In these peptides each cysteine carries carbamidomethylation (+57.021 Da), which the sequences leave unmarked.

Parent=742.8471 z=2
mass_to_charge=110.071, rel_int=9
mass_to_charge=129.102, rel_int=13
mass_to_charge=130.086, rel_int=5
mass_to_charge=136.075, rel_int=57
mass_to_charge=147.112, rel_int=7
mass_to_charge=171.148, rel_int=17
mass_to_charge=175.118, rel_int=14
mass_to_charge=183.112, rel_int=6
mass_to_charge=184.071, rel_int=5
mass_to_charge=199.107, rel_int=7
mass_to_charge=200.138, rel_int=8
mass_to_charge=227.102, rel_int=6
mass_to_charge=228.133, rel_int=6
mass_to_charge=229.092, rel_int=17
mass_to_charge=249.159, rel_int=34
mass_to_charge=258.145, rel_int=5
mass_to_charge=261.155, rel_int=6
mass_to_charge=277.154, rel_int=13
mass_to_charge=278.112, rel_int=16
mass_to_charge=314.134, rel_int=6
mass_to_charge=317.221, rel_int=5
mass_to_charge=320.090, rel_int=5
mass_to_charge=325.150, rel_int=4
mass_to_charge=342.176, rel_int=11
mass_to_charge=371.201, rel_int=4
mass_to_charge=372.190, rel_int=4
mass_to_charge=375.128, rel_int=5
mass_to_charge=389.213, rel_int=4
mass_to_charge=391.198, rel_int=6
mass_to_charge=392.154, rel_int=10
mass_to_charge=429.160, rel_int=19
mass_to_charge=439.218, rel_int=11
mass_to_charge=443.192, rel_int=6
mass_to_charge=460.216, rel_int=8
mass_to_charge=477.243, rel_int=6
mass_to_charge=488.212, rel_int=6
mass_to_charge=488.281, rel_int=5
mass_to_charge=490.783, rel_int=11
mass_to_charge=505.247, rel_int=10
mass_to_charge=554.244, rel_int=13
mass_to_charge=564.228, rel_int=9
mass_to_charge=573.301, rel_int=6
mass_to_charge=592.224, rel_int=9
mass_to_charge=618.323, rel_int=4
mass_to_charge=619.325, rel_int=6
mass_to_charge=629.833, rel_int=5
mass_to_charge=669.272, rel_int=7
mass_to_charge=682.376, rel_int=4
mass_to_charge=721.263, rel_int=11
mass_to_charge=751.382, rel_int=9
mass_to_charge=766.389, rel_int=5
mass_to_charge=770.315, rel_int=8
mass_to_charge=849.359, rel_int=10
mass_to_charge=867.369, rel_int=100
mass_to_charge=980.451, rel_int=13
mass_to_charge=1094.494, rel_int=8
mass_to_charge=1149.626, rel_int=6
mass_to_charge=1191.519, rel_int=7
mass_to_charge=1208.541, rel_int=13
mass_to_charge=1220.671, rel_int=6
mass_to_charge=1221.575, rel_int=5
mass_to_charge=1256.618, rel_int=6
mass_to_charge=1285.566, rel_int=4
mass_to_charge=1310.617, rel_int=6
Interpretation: IYNNLPTDDYEK, 0.99
Modified residues: none
Molecular formula: C66H97N15O24
Theoretical neutral mass: 1483.6831 Da
Mass error: -2.3 ppm
Matched intensity: 68%
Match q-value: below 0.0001
From protein: Uncharacterized protein (MEDL_13416, A0A8S3QPY0)
Taxon: Mytilus edulis
Observed mass: 1483.680 Da
Residues the ladder does not order: I1-Y2, Y10-E11
Peak assignments:
m/z 129.102: y1-H2O
m/z 130.086: y1-NH3
m/z 136.075: immonium Y
m/z 147.112: y1
m/z 199.107: internal-PT
m/z 200.138: internal-NL-CO
m/z 228.133: internal-NL
m/z 229.092: internal-NN
m/z 249.159: a2
m/z 258.145: y2-H2O
m/z 277.154: b2
m/z 278.112: internal-YN
m/z 314.134: internal-PTD
m/z 342.176: internal-NNL
m/z 391.198: b3
m/z 392.154: internal-YNN
m/z 429.160: internal-PTDD
m/z 439.218: y3
m/z 488.212: b4-NH3
m/z 554.244: y4
m/z 592.224: internal-PTDDY
m/z 618.323: b5
m/z 669.272: y5
m/z 721.263: internal-PTDDYE
m/z 770.315: y6
m/z 849.359: y7-H2O
m/z 867.369: y7
m/z 980.451: y8
m/z 1094.494: y9
m/z 1191.519: b10-H2O
m/z 1208.541: y10

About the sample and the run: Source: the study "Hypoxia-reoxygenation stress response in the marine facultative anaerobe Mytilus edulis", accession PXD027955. The analysed material came from Mytilus edulis. Conditions of this sample: material: digestive gland mitochondria; extract: phosphoprotein enrichment; treatment: hypoxia-reoxygenation (10 min anoxia, 15 min reoxygenation). The sample was digested using trypsin. The mass spectrometer was Q Exactive.